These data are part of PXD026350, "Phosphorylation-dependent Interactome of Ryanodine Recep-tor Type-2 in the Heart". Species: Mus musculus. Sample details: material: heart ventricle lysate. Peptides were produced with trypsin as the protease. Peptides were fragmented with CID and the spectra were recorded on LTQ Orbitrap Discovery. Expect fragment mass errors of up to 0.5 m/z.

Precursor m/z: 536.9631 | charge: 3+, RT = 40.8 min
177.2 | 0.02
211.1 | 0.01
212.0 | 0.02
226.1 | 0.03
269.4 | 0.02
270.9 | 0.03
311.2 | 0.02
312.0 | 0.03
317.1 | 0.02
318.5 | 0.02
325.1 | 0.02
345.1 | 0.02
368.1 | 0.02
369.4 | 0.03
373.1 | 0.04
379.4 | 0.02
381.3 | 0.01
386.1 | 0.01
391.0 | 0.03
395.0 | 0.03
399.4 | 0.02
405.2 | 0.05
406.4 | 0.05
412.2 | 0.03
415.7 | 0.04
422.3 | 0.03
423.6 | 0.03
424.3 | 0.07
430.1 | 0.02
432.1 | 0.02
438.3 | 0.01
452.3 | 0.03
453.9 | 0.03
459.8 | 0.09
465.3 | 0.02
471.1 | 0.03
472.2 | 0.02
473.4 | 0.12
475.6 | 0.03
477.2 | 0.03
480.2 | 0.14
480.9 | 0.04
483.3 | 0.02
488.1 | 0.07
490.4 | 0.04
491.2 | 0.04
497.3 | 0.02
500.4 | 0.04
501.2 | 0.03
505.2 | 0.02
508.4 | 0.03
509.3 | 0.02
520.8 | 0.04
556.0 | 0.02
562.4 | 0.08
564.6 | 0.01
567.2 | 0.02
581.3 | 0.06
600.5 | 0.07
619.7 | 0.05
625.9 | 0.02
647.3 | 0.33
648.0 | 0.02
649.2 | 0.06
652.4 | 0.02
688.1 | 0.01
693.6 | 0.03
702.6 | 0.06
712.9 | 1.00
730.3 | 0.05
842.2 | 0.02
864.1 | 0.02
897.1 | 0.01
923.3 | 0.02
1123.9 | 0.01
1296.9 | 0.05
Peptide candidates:
- ALMGLYNGQVLC[+71.0371]KK [0.55]
- none of these [0.45]
Interpreted peaks: {"b4": 373.1, "y7²⁺": 423.6, "y8²⁺": 480.9, "y11²⁺": 647.3, "b6": 649.2, "y12²⁺": 712.9}